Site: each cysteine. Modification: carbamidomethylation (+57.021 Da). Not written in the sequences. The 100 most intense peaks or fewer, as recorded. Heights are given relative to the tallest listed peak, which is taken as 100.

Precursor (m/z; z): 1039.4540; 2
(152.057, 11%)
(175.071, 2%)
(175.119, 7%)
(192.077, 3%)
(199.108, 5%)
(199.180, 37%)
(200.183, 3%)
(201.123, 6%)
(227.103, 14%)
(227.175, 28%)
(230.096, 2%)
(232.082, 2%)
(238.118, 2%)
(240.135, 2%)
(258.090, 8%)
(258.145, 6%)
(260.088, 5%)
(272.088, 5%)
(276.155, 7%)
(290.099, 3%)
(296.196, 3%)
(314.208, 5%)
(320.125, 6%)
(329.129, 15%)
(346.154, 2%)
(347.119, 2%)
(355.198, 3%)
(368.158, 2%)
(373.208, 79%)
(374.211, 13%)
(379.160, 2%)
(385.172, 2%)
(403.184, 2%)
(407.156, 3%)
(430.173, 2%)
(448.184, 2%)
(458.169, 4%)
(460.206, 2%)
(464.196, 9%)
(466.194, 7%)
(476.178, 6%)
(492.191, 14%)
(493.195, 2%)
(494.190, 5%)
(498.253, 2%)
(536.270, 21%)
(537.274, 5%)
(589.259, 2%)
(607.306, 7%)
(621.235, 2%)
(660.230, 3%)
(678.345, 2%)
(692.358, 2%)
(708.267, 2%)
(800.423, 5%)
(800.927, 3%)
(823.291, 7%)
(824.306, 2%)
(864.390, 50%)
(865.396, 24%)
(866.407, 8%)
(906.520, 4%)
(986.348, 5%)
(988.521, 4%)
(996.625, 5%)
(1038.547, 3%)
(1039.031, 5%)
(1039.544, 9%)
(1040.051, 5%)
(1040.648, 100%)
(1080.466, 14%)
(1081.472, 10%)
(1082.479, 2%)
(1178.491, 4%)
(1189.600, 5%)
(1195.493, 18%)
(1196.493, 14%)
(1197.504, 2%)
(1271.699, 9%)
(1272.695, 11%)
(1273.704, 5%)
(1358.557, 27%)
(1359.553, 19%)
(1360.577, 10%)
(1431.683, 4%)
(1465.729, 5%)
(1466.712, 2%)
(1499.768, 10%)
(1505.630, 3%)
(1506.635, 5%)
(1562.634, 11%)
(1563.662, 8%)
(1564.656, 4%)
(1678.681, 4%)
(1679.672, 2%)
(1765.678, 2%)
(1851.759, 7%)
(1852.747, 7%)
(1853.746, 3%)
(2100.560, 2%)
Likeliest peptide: LLSSDGFYDSEPCAYPEK
Probability: 0.99
Modified residues: only the fixed ones
Formula: C92H132N20O33S
Mass error: -2.5 ppm
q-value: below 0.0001
Source protein: Uncharacterized protein (SPO1978, Q5LRZ2)
Measured neutral mass: 2076.893 Da
Order taken from the database: S4-D5, S10-E11, P12-C13, E17-K18
Marked peaks:
- 175.071: int SS
- 199.108: int EP-28
- 199.180: a2
- 200.183: a2+i
- 201.123: int LS
- 227.103: int EP
- 227.175: b2
- 230.096: int PC-28
- 258.090: int PC
- 258.145: y2-18
- 260.088: int SDG
- 272.088: int SSD-18
- 276.155: y2
- 290.099: int SSD
- 296.196: b3-18
- 314.208: b3
- 320.125: int DGF
- 329.129: int PCA
- 347.119: int SSDG
- 355.198: y3-18
- 368.158: int GFY
- 373.208: y3
- 374.211: y3+i
- 403.184: int LSSD
- 407.156: int SDGF
- 458.169: int EPCA
- 492.191: int PCAY
- 493.195: int PCAY+i
- 498.253: b5-18
- 536.270: y4
- 537.274: y4+i
- 607.306: y5
- 864.390: y7
- 865.396: y7+i
- 866.407: y7+2i
- 1080.466: y9
- 1081.472: y9+i
- 1082.479: y9+2i
- 1195.493: y10
- 1196.493: y10+i
- 1197.504: y10+2i
- 1358.557: y11
- 1359.553: y11+i
- 1505.630: y12
- 1506.635: y12+i
- 1562.634: y13

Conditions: The study's record names Alteromonas macleodii and Ruegeria pomeroyi DSS-3. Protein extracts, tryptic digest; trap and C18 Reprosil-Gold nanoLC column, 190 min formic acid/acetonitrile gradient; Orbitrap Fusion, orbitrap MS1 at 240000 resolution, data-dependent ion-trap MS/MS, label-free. Experimental condition: strain: DSS-3; material: cells; medium: glucose + acetate. Enzyme: trypsin. Source instrument: Orbitrap Fusion.